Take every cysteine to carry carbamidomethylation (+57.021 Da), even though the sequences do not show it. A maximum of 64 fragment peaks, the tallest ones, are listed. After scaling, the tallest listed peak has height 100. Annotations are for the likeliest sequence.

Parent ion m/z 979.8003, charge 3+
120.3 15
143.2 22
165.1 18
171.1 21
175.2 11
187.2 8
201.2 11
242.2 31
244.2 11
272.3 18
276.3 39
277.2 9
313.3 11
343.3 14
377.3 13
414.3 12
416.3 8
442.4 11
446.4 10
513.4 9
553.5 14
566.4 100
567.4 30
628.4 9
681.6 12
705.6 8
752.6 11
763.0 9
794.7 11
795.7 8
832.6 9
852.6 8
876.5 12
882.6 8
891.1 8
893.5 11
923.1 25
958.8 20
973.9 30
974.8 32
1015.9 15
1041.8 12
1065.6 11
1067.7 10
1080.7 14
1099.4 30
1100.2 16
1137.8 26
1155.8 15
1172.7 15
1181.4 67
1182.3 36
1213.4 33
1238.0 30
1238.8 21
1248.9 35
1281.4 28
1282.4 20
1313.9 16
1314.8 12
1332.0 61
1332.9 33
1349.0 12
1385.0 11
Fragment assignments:
| m/z | ion |
|---|---|
| 175.2 | y_1 |
| 416.3 | y_3 |
| 553.5 | y_4 |
| 681.6 | y_5 |
| 752.6 | y_6 |
| 1067.7 | y_9 |
| 958.8 | y_17^2+ |
| 1015.9 | y_18^2+ |
| 1080.7 | y_19^2+ |
| 1137.8 | y_20^2+ |
| 1181.4 | y_21^2+ |
| 1238.0 | y_22^2+ |
| 1281.4 | y_23^2+ |
| 1332.0 | y_24^2+ |
| 276.3 | b_2 |
| 377.3 | b_3 |
| 973.9 | precursor-H2O^3+ |
Proposed peptide: FQTSLSNEDSASFLDLDSEVAQHLQR
Conf.: 99%
Theoretical neutral mass: 2936.3788 Da; Backbone bonds with an ion: 14 of 25; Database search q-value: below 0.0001; Order not fixed by the main ion series: F1-Q2, S10-D17, S18-V20, L24-Q25

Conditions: The origin of the sample is Arabidopsis thaliana. Sample conditions: material: seedlings; time: 10 days old. Digestion was done with trypsin. The experiment used Orbitrap Fusion as its mass spectrometer. MS2 resolution: low (0.5 m/z tolerance).